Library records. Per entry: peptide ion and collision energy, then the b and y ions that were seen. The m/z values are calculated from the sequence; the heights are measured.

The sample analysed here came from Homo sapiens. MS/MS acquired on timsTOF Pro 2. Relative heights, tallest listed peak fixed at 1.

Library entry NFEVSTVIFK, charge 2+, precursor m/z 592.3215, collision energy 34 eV
[262.119,0.41] <b2>
[294.181,0.24] <y2>
[391.161,0.99] <b3>
[407.265,0.71] <y3>
[490.230,0.47] <b4>
[506.334,0.16] <y4>
[577.262,0.34] <b5>
[607.381,0.39] <y5>
[694.413,0.86] <y6>
[793.482,0.62] <y7>
[922.524,1.00] <y8>

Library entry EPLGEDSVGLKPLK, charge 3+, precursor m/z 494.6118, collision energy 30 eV
[260.197,0.09] <y2>
[340.187,0.22] <b3>
[357.250,0.71] <y3>
[397.208,0.20] <b4>
[485.345,0.24] <y4>
[543.314,0.53] <y10(2+)>
[571.824,0.76] <y11(2+)>
[611.819,0.20] <b12(2+)>
[628.366,0.35] <y12(2+)>
[655.450,1.00] <y6>
[754.519,0.19] <y7>
[841.551,0.37] <y8>
[956.578,0.21] <y9>

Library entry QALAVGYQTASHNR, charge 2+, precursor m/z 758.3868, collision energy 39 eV
[313.187,1.00] <b3>
[384.224,0.63] <b4>
[426.221,0.39] <y3>
[483.293,0.50] <b5>
[513.253,0.56] <y4>
[584.290,0.22] <y5>
[685.338,0.54] <y6>
[703.377,0.63] <b7>
[813.396,0.68] <y7>
[976.460,0.64] <y8>
[1033.481,0.48] <y9>
[1132.549,0.36] <y10>
[1203.587,0.22] <y11>
[1316.671,0.68] <y12>

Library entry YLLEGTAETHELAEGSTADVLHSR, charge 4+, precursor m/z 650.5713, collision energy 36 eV
[262.151,0.58] <y2>
[277.155,0.34] <b2>
[390.239,0.66] <b3>
[399.210,0.61] <y3>
[493.257,0.54] <y9(2+)>
[512.294,0.45] <y4>
[586.289,0.70] <y11(2+)>
[611.362,0.33] <y5>
[679.335,1.00] <b12(2+)>
[726.389,0.81] <y6>
[797.426,0.22] <y7>
[861.924,0.73] <y16(2+)>
[1105.520,0.51] <y21(2+)>

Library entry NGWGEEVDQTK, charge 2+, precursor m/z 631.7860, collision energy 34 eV
[248.160,0.66] <y2>
[358.151,0.77] <b3>
[415.172,0.41] <b4>
[491.246,0.56] <y4>
[590.314,0.56] <y5>
[719.357,0.76] <y6>
[772.326,0.41] <b7>
[848.400,0.92] <y7>
[905.421,1.00] <y8>
[1091.500,0.39] <y9>
[1148.522,0.15] <y10>

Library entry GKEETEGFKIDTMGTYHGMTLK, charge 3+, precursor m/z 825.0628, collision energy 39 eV
[361.245,0.47] <y3>
[444.209,0.43] <b4>
[475.742,0.43] <y8(2+)>
[492.285,0.54] <y4>
[504.253,0.59] <y9(2+)>
[545.257,0.69] <b5>
[549.307,0.52] <y5>
[560.288,0.52] <b10(2+)>
[569.773,0.57] <y10(2+)>
[617.801,1.00] <b11(2+)>
[620.297,0.48] <y11(2+)>
[668.325,0.50] <b12(2+)>
[674.299,0.03] <b6>
[686.365,0.45] <y6>
[731.321,0.51] <b7>
[734.352,0.64] <y13(2+)>
[762.356,0.29] <b14(2+)>
[798.400,0.44] <y14(2+)>
[812.880,0.50] <b15(2+)>
[849.429,0.40] <y7>
[871.934,0.50] <y15(2+)>
[878.389,0.53] <b8>
[950.476,0.38] <y8>
[964.966,0.41] <y17(2+)>
[991.452,0.35] <b18(2+)>
[1006.484,0.42] <b9>
[1007.498,0.45] <y9>
[1015.490,0.21] <y18(2+)>
[1080.011,0.17] <y19(2+)>
[1119.568,0.20] <b10>
[1138.538,0.09] <y10>
[1164.038,0.42] <b21(2+)>
[1234.595,0.19] <b11>

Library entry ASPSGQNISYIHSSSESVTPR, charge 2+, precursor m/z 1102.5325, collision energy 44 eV
[528.241,0.94] <b6>
[755.368,0.44] <b8>
[862.427,1.00] <y8>
[1086.517,0.36] <y10>
[1199.601,0.69] <y11>

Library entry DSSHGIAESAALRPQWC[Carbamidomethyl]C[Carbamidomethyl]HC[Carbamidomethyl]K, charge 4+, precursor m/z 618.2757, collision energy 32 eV
[307.143,0.74] <y2>
[427.157,0.71] <b4>
[442.691,0.12] <b9(2+)>
[444.202,0.32] <y3>
[478.209,0.99] <b10(2+)>
[484.179,0.38] <b5>
[570.270,0.65] <b12(2+)>
[588.231,0.48] <y8(2+)>
[597.263,0.44] <b6>
[604.233,0.65] <y4>
[666.281,0.56] <y9(2+)>
[668.300,0.72] <b7>
[722.823,0.70] <y10(2+)>
[758.342,1.00] <y11(2+)>
[764.264,0.24] <y5>
[793.860,0.44] <y12(2+)>
[797.342,0.44] <b8>
[837.377,0.21] <y13(2+)>
[884.374,0.19] <b9>
[901.898,0.57] <y14(2+)>
[937.416,0.99] <y15(2+)>
[950.343,0.40] <y6>

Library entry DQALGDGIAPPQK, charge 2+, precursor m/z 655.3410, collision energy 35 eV
[244.093,0.31] <b2>
[275.171,0.13] <y2>
[315.130,0.50] <b3>
[428.214,0.36] <b4>
[469.277,1.00] <y4>
[485.235,0.11] <b5>
[540.314,0.41] <y5>
[653.398,0.18] <y6>
[710.420,0.39] <y7>
[825.446,0.12] <y8>
[841.405,0.29] <b9>
[882.468,0.27] <y9>
[995.552,0.31] <y10>
[1066.589,0.14] <y11>

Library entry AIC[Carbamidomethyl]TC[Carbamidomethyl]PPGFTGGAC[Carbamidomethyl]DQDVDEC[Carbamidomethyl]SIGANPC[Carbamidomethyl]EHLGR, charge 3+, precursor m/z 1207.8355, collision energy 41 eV
[446.207,0.91] <b4>
[606.237,0.97] <b5>
[703.290,0.31] <b6>
[800.354,0.70] <y14(2+)>
[857.364,0.71] <b8>
[868.409,0.76] <y7>
[907.401,1.00] <y16(2+)>
[982.452,0.65] <y8>
[1004.433,0.60] <b9>
[1508.635,0.87] <y28(2+)>
[1639.141,1.00] <b30(2+)>

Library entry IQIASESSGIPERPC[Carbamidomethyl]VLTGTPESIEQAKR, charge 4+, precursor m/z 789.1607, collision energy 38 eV
[355.234,0.61] <b3>
[426.271,0.60] <b4>
[502.310,0.56] <y4>
[529.285,0.84] <y9(2+)>
[642.346,0.43] <b6>
[744.436,0.28] <y6>
[831.468,0.61] <y7>
[862.935,0.51] <b16(2+)>
[960.511,0.33] <y8>
[971.512,0.65] <y17(2+)>
[986.515,0.42] <b10>
[1057.564,0.82] <y9>
[1083.568,0.57] <b11>
[1084.560,0.86] <y19(2+)>
[1097.562,0.53] <b21(2+)>
[1256.645,1.00] <y23(2+)>

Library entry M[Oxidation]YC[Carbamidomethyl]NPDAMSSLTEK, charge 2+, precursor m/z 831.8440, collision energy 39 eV
[311.106,0.70] <b2>
[377.203,0.43] <y3>
[471.137,0.41] <b3>
[585.180,0.40] <b4>
[664.351,0.19] <y6>
[795.392,0.50] <y7>
[866.429,0.36] <y8>
[868.296,0.59] <b7>
[1078.509,1.00] <y10>
[1192.551,0.45] <y11>